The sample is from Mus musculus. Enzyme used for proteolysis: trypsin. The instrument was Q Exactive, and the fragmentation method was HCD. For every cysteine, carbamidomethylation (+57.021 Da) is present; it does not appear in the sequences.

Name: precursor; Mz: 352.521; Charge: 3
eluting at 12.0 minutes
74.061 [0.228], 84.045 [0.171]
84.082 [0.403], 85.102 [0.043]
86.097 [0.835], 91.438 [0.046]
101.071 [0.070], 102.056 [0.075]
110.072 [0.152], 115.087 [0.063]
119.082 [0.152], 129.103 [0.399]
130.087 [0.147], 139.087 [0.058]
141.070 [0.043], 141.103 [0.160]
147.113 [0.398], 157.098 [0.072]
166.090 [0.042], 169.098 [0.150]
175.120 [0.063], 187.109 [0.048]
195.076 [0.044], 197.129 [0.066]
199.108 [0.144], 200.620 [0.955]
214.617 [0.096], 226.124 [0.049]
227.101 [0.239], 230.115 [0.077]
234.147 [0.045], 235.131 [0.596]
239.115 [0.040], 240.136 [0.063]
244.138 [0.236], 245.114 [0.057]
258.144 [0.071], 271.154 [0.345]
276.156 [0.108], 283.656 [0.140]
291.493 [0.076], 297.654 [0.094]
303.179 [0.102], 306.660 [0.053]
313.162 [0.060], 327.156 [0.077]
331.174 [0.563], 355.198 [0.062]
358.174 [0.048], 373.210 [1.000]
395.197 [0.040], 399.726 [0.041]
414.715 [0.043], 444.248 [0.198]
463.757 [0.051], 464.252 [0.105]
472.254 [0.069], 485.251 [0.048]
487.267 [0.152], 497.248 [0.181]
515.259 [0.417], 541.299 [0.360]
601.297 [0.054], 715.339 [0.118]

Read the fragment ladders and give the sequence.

The neutral mass calculated from the precursor m/z 352.521 and charge 3+ is 1054.541 Da.

Reading the y ions from the C-terminus, with water plus a proton (19.018) as the start:
y1 147.113: +128.095 = K
y2 276.156: +129.043 = E
y3 373.210: +97.054 = P
y4 444.248: +71.038 = A
y5 541.299: +97.051 = P
How far from the last y ion to MH+? 514.25 = a gap (residues unknown)

From a start of one proton (1.007), the b ions read from the N-terminal end:
b2 244.138: +243.131 = a gap that may be D + K, or R + S (this step gives no order)
b3 331.174: +87.036 = S
b5 515.259: +184.085 = a gap that may be P + S (this step gives no order)

Result: [243.131 Da]S[184.085 Da]PAPEK, incomplete where a mass is shown.

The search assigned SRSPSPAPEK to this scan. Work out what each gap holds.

SR weighs 243.133, for the gap of 243.131.
PS weighs 184.085, for the gap of 184.085.
Peptide mass: 1054.541 Da (calculated).

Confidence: 99%
What each peak is: y1 2+ at 74.061, imm(E-H2O) at 84.045, imm(K-NH3) at 84.082, imm(E) at 102.056, y1-H2O at 129.103, y1-NH3 at 130.087, PA-CO internal at 141.103, y1 at 147.113, b3 2+ at 166.090, PA internal at 169.098, y3 2+ at 187.109, b4 2+ at 214.617, b2 at 244.138, y2-H2O at 258.144, y5 2+ at 271.154, y2 at 276.156, b6-H2O 2+ at 297.654, a3 at 303.179, b6 2+ at 306.660, b3-H2O at 313.162, b3 at 331.174, y3-H2O at 355.198, y3 at 373.210, PAPE internal at 395.197, y4 at 444.248, a5 at 487.267, b5-H2O at 497.248, b5 at 515.259, y5 at 541.299